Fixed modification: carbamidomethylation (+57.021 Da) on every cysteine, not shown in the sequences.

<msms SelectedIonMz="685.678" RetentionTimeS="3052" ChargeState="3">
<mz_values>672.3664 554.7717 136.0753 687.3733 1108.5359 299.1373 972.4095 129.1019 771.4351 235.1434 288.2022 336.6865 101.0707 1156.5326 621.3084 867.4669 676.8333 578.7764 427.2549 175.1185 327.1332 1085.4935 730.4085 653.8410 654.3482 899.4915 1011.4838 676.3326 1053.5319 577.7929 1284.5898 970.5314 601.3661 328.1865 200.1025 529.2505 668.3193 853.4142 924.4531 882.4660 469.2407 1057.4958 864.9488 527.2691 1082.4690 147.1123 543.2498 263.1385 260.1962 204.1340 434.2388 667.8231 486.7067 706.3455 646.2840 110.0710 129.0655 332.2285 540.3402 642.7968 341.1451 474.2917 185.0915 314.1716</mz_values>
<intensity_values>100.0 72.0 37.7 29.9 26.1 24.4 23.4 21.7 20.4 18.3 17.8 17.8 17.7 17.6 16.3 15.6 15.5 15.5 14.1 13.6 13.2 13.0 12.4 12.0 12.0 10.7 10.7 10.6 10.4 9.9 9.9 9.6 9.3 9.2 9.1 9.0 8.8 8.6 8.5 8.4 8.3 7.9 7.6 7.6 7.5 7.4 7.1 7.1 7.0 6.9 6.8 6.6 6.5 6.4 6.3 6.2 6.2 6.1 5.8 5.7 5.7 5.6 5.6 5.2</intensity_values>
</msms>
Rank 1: YYLKCDELAQVPNEKGK
ID confidence: secure, 99%
PTMs: only the fixed ones
Elemental formula: C91H143N23O29S
What each peak is: [(101.0707, "imm(Q)"), (129.1019, "y(1)-H2O"), (136.0753, "imm(Y)"), (147.1123, "y(1)"), (200.1025, "internal AQ"), (204.1340, "y(2)"), (299.1373, "a(2)"), (314.1716, "internal ELA"), (327.1332, "b(2)"), (332.2285, "y(3)"), (336.6865, "y(6)²⁺"), (341.1451, "internal PNE"), (469.2407, "internal PNEK"), (486.7067, "b(7)²⁺"), (543.2498, "b(8)²⁺"), (642.7968, "b(10)²⁺"), (672.3664, "y(6)"), (771.4351, "y(7)"), (864.9488, "y(15)²⁺"), (882.4660, "y(8)-NH3"), (899.4915, "y(8)"), (970.5314, "y(9)"), (972.4095, "b(7)"), (1057.4958, "a(8)"), (1085.4935, "b(8)"), (1156.5326, "b(9)"), (1284.5898, "b(10)")]
Likely interfering peptide: YVPSAFNSQTTR, 2+, precursor 685.84. Ions: y(1) 175.1185, b(2) 263.1385, y(6) 706.3455, y(7) 853.4142, y(8) 924.4531, y(9) 1011.4838, y(10) 1108.5359

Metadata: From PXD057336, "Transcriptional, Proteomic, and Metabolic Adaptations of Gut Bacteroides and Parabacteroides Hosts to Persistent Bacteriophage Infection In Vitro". The protease used was trypsin. MS instrument: Orbitrap Exploris 480 | fragmentation: HCD.